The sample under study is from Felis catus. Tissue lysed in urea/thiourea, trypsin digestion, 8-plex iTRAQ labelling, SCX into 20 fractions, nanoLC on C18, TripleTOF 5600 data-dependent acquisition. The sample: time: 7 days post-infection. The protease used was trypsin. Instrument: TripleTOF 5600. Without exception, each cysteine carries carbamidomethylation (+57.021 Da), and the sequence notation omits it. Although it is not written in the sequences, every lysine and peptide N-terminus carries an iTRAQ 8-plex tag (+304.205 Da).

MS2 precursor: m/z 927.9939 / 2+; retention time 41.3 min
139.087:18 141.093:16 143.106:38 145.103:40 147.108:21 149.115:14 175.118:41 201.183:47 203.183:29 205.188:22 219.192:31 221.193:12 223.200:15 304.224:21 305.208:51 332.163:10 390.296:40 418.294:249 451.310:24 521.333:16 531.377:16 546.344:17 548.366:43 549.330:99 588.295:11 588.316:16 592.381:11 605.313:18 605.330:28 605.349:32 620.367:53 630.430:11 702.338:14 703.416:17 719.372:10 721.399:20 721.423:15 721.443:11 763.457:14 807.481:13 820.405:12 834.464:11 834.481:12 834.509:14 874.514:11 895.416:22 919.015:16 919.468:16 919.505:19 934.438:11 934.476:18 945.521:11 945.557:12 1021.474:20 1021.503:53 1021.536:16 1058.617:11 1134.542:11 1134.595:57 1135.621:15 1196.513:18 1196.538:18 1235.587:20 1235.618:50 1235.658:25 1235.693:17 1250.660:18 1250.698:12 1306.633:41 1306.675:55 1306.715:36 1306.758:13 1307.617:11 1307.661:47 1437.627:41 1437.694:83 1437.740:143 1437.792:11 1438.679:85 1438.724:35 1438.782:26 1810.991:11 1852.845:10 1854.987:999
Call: LMATLSNTNPSFVR, 0.99
Molecular formula: C74[13C]7H135N22[15N]O24S
Share of listed intensity explained: 58%
Protein: Myosin heavy chain 14 (MYH14, A0ABI8A7B1)
Position in protein: 632-645
Species: Felis catus
Identified fragments:
prec: 1854.987
b1: 418.294
b2: 549.330
y13: 1437.694
y10: 1134.595
y12: 1306.675
b3: 620.367
y9: 1021.503
y11: 1235.618
y1: 175.118
a1: 390.296
y5: 605.349
prec-NH3++: 919.505
y8: 934.476
b9: 1250.660
b4-H2O: 703.416
prec-H2O++: 919.015
a2: 521.333
y5-NH3: 588.316
b4: 721.423
b5: 834.509
a3: 592.381
y6: 719.372